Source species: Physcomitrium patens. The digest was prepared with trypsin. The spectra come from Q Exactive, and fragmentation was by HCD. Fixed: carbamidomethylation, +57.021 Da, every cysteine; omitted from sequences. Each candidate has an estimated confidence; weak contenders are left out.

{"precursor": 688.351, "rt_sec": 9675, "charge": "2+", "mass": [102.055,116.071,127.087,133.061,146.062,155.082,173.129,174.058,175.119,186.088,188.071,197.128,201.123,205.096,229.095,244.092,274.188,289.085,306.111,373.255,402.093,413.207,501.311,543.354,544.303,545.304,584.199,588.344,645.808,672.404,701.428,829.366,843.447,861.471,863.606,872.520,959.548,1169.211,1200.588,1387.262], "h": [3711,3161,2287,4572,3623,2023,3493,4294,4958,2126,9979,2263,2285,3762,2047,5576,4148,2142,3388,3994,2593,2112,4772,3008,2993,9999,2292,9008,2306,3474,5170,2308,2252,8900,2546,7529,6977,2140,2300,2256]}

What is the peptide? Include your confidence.
1. [Acetyl]-MDQSSLEAVVVR - 0.99

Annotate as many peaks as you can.
  175.119 y1
  274.188 y2
  373.255 y3
  672.404 y6
  872.520 y8
  959.548 y9
  544.303 y10^2
  174.058 b1
  289.085 b2
  146.062 a1
  102.055 immonium E

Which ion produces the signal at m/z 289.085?
m/z 289.085 corresponds to b2, i.e. the first 2 residues (MD), charge 1+.

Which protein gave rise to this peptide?
Adenylyl cyclase-associated protein (LOC112281372, A9T3S4), residues 1 to 12.

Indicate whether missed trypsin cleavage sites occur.
None were missed.